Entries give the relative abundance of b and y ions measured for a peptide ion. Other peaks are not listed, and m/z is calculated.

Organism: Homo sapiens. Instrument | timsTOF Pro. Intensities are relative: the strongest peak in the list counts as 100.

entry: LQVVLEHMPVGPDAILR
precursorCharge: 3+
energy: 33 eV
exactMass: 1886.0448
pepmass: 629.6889
productMz: [242.150, 288.203, 341.218, 440.287, 472.324, 475.760, 553.371, 587.351, 603.327, 650.858, 684.404, 724.390, 741.425, 773.924, 819.472, 823.458, 840.494, 887.488, 937.547, 1068.587, 1205.646]
h: [54, 49, 38, 45, 19, 45, 35, 42, 51, 78, 38, 50, 68, 51, 32, 100, 47, 35, 63, 44, 38]
annotation: ["b2", "y2", "b3", "b4", "y4", "b8^2+", "b5", "y5", "y11^2+", "b12^2+", "y6", "y13^2+", "y7", "y14^2+", "b7", "y15^2+", "y8", "y16^2+", "y9", "y10", "y11"]

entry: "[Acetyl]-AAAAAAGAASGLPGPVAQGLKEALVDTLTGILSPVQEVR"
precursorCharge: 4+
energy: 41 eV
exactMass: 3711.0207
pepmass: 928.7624
productMz: [398.203, 469.241, 526.262, 597.299, 668.336, 727.410, 814.442, 927.526, 1097.631]
h: [97, 87, 37, 60, 100, 57, 25, 40, 78]
annotation: ["b5", "b6", "b7", "b8", "b9", "y6", "y7", "y8", "y10"]

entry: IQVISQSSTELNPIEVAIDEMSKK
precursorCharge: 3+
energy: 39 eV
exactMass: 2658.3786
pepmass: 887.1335
productMz: [242.150, 341.218, 454.302, 622.323, 669.393, 680.363, 737.350, 756.425, 850.434, 908.972, 921.471, 944.505, 996.004, 1060.033, 1103.549, 1149.582, 1160.091, 1209.625, 1300.674, 1359.719]
h: [70, 65, 75, 6, 41, 70, 67, 38, 34, 61, 54, 48, 67, 52, 100, 7, 60, 48, 61, 6]
annotation: ["b2", "b3", "b4", "y5", "b6", "y12^2+", "y6", "b7", "y7", "y16^2+", "y8", "b9", "y18^2+", "y19^2+", "y20^2+", "y10", "y21^2+", "y22^2+", "b12", "y12"]

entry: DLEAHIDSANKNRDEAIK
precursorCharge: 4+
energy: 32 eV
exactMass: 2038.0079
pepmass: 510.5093
productMz: [331.234, 397.688, 460.277, 732.863, 737.386, 805.916, 854.898]
h: [92, 100, 42, 49, 80, 73, 42]
annotation: ["y3", "b7^2+", "y4", "b13^2+", "y13^2+", "y14^2+", "b15^2+"]

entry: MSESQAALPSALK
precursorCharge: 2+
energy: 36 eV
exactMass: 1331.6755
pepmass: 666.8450
productMz: [348.122, 418.266, 515.319, 699.440, 770.477, 985.568]
h: [73, 39, 100, 46, 23, 20]
annotation: ["b3", "y4", "y5", "y7", "y8", "y10"]

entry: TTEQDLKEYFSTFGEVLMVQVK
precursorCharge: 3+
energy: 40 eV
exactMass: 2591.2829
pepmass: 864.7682
productMz: [246.181, 374.240, 473.308, 554.761, 575.231, 575.320, 604.349, 671.812, 688.315, 717.433, 795.870, 816.410, 816.501, 945.452, 945.544, 994.978, 1002.565, 1067.050, 1108.516, 1131.080, 1149.634, 1255.584, 1342.616]
h: [39, 49, 44, 51, 20, 67, 49, 57, 42, 100, 51, 49, 86, 42, 35, 50, 98, 61, 42, 35, 40, 55, 34]
annotation: ["y2", "y3", "y4", "b9^2+", "b5", "y10^2+", "y5", "b11^2+", "b6", "y6", "b13^2+", "b7", "y7", "b8", "y8", "b17^2+", "y9", "y18^2+", "b9", "y19^2+", "y10", "b10", "b11"]

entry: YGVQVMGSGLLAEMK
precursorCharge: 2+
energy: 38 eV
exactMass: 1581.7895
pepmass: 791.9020
productMz: [278.153, 320.160, 448.219, 591.317, 678.328, 704.401, 761.423, 848.455, 905.476, 1036.517, 1135.585]
h: [52, 57, 29, 100, 50, 14, 39, 39, 13, 36, 36]
annotation: ["y2", "b3", "b4", "y5", "b6", "y6", "y7", "y8", "y9", "y10", "y11"]

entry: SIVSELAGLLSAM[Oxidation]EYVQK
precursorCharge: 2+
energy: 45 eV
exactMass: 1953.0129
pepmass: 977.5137
productMz: [275.171, 374.240, 516.266, 537.303, 629.350, 700.388, 757.409, 813.381, 870.493, 884.418, 971.450, 983.577, 1070.609, 1084.534, 1254.640, 1325.677]
h: [88, 98, 64, 56, 27, 100, 24, 39, 43, 77, 46, 44, 48, 81, 98, 57]
annotation: ["y2", "y3", "b5", "y4", "b6", "b7", "b8", "y6", "b9", "y7", "y8", "b10", "b11", "y9", "y11", "y12"]

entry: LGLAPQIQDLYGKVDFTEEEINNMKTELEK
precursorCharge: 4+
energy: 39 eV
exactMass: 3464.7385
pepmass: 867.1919
productMz: [284.197, 355.234, 389.239, 439.736, 580.345, 610.321, 619.330, 674.842, 739.364, 803.885, 878.465, 992.508, 1034.991, 1099.038, 1106.551, 1209.081, 1387.166]
h: [32, 63, 83, 71, 49, 61, 50, 7, 67, 100, 9, 52, 55, 33, 30, 55, 53]
annotation: ["b3", "b4", "y3", "y7^2+", "b6", "y10^2+", "y5", "y11^2+", "y12^2+", "y13^2+", "y7", "y8", "y17^2+", "y18^2+", "y9", "y20^2+", "y23^2+"]

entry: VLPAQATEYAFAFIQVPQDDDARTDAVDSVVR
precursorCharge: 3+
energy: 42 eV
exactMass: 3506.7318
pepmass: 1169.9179
productMz: [381.250, 509.308, 580.345, 594.820, 745.420, 860.447, 879.916, 929.451, 1044.536, 1050.022, 1123.556, 1159.075, 1191.604, 1262.642, 1268.127, 1500.223]
h: [91, 39, 68, 19, 42, 51, 100, 55, 49, 69, 58, 46, 53, 49, 47, 24]
annotation: ["b4", "b5", "b6", "y11^2+", "y7", "y8", "y16^2+", "y17^2+", "b10", "y19^2+", "y20^2+", "y21^2+", "b11", "b12", "y23^2+", "y27^2+"]

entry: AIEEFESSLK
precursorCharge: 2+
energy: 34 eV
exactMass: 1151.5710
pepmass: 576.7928
productMz: [314.171, 347.229, 434.261, 563.304, 710.372, 839.415, 968.457]
h: [94, 90, 100, 44, 27, 38, 46]
annotation: ["b3", "y3", "y4", "y5", "y6", "y7", "y8"]